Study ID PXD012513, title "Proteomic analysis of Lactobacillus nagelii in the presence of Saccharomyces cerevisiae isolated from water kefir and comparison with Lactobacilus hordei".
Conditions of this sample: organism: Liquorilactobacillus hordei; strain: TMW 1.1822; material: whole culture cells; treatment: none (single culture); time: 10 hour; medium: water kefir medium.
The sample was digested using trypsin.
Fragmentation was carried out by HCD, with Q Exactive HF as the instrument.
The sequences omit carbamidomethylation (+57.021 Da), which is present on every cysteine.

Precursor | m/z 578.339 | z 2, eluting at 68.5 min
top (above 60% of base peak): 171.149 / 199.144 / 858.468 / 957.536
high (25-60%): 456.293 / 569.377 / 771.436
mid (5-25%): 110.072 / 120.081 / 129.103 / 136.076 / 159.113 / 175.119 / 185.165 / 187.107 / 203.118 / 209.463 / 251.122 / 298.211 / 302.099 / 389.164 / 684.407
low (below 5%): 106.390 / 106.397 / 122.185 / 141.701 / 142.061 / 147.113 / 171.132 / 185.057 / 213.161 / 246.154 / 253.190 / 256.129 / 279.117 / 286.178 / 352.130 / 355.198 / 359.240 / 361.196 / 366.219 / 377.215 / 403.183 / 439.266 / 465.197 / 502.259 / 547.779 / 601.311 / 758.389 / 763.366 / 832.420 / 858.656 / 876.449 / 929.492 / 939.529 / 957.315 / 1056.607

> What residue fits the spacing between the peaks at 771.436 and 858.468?
The two peaks differ by 87.032; this matches serine (S), residue mass 87.032.

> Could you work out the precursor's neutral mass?
The expression (m/z − 1.00728) × 2 evaluates to 1154.663 Da.

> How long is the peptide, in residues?
Its length is 11 residues.

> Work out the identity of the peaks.
ion	m/z
y1	175.119
y2	246.154
y3	359.240
y4	456.293
y5	569.377
y6	684.407
y7	771.436
y8	858.468
y9	957.536
y10	1056.607
b2	199.144
b3	298.211
y4-NH3	439.266
y7-H2O²⁺	377.215
y9-H2O	939.529
a2	171.149
internal VS-CO	159.113
internal VS	187.107
internal VVS	286.178
internal VSSD	389.164
internal SSDI	403.183

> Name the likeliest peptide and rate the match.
{"VVVSSDIPLAR": "very strong"}

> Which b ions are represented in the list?
b2 and b3.